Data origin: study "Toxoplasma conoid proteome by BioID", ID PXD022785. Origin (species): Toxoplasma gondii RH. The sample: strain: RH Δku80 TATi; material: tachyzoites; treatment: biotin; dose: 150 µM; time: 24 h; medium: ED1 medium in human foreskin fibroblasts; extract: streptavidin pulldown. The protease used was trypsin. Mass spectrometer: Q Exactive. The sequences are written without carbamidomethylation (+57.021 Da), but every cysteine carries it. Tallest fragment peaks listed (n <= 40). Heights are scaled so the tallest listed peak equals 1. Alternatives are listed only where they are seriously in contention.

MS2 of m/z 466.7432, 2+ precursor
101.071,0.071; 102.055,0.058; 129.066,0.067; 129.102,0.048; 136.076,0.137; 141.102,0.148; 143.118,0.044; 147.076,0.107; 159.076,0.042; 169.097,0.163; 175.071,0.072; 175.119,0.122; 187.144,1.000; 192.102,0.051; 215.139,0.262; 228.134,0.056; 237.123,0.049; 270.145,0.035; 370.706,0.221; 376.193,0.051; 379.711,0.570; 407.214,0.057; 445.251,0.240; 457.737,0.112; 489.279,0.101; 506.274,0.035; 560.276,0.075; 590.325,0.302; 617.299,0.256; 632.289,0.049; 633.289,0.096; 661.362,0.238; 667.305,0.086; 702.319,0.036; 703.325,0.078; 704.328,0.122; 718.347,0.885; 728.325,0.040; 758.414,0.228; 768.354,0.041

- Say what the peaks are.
  101.071 (Q immonium) | 159.076 (int TG) | 175.119 (y1) | 187.144 (a2) | 215.139 (b2) | 407.214 (y8-H2O++) | 445.251 (y4) | 457.737 (parent-H2O++) | 560.276 (y5) | 617.299 (y6) | 718.347 (y7)

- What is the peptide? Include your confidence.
  TLTGDAQAR
Posterior probability: 99%
Lower-ranked matches: none close